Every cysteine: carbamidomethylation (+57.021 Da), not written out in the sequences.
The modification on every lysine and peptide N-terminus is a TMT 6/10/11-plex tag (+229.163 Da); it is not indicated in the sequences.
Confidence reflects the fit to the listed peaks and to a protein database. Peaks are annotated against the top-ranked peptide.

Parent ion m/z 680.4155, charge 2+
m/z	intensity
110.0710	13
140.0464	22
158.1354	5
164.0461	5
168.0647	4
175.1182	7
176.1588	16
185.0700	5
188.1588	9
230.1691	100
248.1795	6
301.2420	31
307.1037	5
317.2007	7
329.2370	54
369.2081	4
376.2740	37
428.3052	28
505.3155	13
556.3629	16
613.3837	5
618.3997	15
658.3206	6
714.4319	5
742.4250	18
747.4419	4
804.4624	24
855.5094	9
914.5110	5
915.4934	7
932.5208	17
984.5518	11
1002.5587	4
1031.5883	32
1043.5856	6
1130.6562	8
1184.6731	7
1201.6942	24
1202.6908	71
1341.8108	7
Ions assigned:
y1 +K: 376.2740
y2 +E: 505.3155
y3 +L: 618.3997
y4 +E: 747.4419
y5 +G: 804.4624
y6 +Q: 932.5208
y7 +V: 1031.5883
b1 +V: 329.2370
b2 +V: 428.3052
b3 +Q: 556.3629
b4 +G: 613.3837
b5 +E: 742.4250
b6 +L: 855.5094
b7 +E: 984.5518
y6-H2O: 914.5110
y6-NH3: 915.4934
a1: 301.2420
a5: 714.4319
whole tag: 230.1691
Sequence: VVQGELEK
Conf.: 0.99
Chemical formula: C55[13C]8H108N12[15N]2O18
Precursor mass error: -0.8 ppm
Intensity explained: 64%
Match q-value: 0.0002
From protein: Tropomyosin (NEMVEDRAFT_v1g210012, A7SC63)
Residues: 135-142
Taxon: Nematostella vectensis
Residues the ladder does not order: none

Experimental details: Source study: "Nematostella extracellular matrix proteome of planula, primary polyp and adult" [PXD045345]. organism=Nematostella vectensis. Experimental condition: material: decellularized mesoglea (extracellular matrix). Digestion of the proteins employed trypsin. Spectra from Q Exactive.